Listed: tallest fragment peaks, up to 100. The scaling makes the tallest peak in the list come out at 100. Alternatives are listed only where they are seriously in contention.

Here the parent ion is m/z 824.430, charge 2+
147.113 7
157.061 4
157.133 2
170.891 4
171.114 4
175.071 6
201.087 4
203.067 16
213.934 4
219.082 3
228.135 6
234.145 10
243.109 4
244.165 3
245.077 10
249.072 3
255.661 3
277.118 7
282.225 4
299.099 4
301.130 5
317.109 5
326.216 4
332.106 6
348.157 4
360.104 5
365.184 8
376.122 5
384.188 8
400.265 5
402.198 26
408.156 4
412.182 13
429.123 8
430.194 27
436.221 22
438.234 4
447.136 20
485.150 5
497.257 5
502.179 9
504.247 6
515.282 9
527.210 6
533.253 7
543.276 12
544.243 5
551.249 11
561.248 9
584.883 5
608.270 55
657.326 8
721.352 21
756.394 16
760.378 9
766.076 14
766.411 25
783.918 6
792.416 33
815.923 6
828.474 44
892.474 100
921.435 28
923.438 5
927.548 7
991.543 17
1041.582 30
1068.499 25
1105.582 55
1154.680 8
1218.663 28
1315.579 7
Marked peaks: 147.113 -> y1, 244.165 -> y2, 299.099 -> b4-H2O, 317.109 -> b4, 400.265 -> y3, 402.198 -> a5, 412.182 -> b5-H2O, 430.194 -> b5, 438.234 -> y7-NH3 2+, 515.282 -> a6, 543.276 -> b6, 657.326 -> b7, 756.394 -> b8, 815.923 -> prec-NH3 2+, 828.474 -> y7-CH4SO, 892.474 -> y7, 991.543 -> y8, 1041.582 -> y9-CH4SO, 1105.582 -> y9, 1218.663 -> y10
ID: N(+0.98)GSGLINVPM(+15.99)TFRPK
How sure: high, 95%
Modifications: deamidation on N1 and oxidation on M10
Monoisotopic mass: 1646.8450 Da
Bonds covered: 8 of 14
Neutral mass: 1646.845 Da

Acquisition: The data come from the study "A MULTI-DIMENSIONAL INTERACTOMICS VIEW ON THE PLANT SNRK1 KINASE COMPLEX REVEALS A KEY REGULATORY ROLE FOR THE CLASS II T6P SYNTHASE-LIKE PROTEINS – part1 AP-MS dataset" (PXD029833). The sample was prepared from Arabidopsis thaliana. Digestion of the proteins employed trypsin.